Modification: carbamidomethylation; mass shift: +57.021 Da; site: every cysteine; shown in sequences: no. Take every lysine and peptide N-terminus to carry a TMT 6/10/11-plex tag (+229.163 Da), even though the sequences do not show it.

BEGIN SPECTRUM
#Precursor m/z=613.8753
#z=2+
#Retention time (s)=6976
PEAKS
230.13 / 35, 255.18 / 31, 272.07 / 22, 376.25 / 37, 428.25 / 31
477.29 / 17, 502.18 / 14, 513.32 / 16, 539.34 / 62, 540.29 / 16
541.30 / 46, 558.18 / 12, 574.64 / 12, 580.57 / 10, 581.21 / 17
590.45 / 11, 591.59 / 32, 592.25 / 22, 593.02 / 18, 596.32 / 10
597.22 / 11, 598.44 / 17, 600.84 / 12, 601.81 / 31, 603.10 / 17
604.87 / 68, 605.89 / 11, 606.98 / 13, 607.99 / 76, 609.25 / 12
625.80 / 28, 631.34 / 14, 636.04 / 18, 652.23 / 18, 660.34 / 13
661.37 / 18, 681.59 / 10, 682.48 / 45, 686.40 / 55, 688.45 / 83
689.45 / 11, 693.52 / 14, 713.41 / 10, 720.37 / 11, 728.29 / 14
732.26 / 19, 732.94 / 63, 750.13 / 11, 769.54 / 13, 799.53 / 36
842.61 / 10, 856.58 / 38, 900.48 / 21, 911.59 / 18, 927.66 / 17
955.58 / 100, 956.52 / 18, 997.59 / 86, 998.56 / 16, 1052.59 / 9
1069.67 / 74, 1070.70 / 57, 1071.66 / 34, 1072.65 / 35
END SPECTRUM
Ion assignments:
- 272.07: y2
- 428.25: b2
- 513.32: a3
- 539.34: y5
- 540.29: y5 M+1
- 541.30: b3
- 604.87: prec-H2O(2+)
- 686.40: y6
- 688.45: b4
- 689.45: b4 M+1
- 799.53: y7
- 856.58: b6
- 900.48: y8
- 955.58: b7
- 956.52: b7 M+1
- 1052.59: b8
Rank 1: PTLFPAVPR
Posterior probability: 0.99
Lower-ranked matches: none
Calculated mass: 1225.7386 Da
Mass error: -2.1 ppm
Cleavages seen: 7 of 8
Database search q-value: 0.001
Observed mass: 1225.736 Da
Order taken from the database: P5-A6

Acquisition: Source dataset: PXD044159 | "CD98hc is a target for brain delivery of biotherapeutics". Sample source (organism): Homo sapiens. enzyme=trypsin. The peptide ions were fragmented by CID; the mass spectrometer was Orbitrap Fusion. Expect fragment mass errors of up to 0.5 m/z.